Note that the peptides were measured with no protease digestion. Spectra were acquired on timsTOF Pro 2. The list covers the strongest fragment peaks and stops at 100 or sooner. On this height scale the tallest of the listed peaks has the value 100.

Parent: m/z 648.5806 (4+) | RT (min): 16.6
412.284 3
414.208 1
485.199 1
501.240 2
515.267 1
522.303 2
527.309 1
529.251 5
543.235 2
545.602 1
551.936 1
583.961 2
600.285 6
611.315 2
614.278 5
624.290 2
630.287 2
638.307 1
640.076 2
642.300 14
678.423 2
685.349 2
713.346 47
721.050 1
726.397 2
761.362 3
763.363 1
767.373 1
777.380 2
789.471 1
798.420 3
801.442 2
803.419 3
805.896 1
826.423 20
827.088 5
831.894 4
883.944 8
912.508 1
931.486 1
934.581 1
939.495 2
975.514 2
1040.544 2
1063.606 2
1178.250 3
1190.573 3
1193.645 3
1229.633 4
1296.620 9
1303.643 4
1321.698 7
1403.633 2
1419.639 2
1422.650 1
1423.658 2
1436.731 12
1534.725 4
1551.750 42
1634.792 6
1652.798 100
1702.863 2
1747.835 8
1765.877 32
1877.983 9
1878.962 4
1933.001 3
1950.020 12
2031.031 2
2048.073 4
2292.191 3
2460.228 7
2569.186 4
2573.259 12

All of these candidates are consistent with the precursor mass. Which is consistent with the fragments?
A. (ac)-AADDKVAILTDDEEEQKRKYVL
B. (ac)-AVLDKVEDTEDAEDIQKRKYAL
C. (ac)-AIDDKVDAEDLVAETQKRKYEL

A, that is, (ac)-AADDKVAILTDDEEEQKRKYVL.

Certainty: firm
Assigned peaks:
m/z 678.42: y5
m/z 934.58: y7
m/z 1063.61: y8
m/z 1321.70: y10
m/z 1436.73: y11
m/z 1551.75: y12
m/z 1652.80: y13
m/z 1765.88: y14
m/z 1878.96: y15
m/z 1950.02: y16
m/z 975.51: y16++
m/z 726.40: y18+++
m/z 2292.19: y19
m/z 543.24: b5
m/z 642.30: b6
m/z 713.35: b7
m/z 826.42: b8
m/z 939.50: b9
m/z 1040.54: b10
m/z 2460.23: b21
m/z 789.47: y6-NH3
m/z 1534.73: y12-NH3
m/z 767.37: y12-H2O++
m/z 1634.79: y13-H2O
m/z 1747.84: y14-H2O
m/z 931.49: y15-NH3++
m/z 1933.00: y16-NH3
m/z 2031.03: y17-H2O
m/z 624.29: b6-H2O
m/z 685.35: a7
m/z 798.42: a8
m/z 412.28: internal KVAI